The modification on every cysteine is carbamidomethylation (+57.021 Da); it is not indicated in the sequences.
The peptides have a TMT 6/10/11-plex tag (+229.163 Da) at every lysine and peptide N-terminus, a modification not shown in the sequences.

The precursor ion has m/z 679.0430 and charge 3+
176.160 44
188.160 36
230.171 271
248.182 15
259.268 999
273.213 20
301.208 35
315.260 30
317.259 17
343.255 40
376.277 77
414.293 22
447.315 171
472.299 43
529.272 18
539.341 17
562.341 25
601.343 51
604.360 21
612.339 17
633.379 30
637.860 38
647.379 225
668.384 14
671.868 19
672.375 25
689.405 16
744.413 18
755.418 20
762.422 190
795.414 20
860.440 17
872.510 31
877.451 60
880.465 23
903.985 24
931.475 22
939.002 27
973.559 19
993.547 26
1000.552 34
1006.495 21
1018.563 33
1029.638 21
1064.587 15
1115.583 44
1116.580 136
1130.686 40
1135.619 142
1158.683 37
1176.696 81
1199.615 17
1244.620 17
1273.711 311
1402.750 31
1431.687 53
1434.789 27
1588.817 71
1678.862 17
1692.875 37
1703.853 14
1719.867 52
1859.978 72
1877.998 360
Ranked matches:
1) LEEAKEN[Deamidated]EADAK [0.99]
Modified residues: deamidation on N7; Chemical formula: C79[13C]12H150N17[15N]3O31; Error: -0.9 ppm; Explained intensity: 36%; Bond coverage: 11 of 11; From protein: Trigger factor (tig, P80698); Location: 276-287; Taxon: Bacillus subtilis; Measured neutral mass: 2034.107 Da
Matched peaks: 376.277 y1, 447.315 y2, 562.341 y3, 633.379 y4, 762.422 y5, 877.451 y6, 1006.495 y7, 1434.789 y9, 1692.875 y11, 343.255 b1, 472.299 b2, 601.343 b3, 672.375 b4, 1029.638 b5, 1158.683 b6, 1273.711 b7, 1402.750 b8, 1588.817 b10, 744.413 y5-H2O, 315.260 a1, 1130.686 a6, 230.171 intact tag

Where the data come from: Derived from Bacillus subtilis PY79. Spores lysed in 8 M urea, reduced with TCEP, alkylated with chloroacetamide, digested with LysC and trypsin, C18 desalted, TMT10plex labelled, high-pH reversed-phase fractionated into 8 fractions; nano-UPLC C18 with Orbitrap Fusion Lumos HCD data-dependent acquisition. Sample conditions: strain: PY79; material: mature spores; extract: high pH reversed-phase peptide fraction; fraction: 1. The proteins underwent trypsin digestion.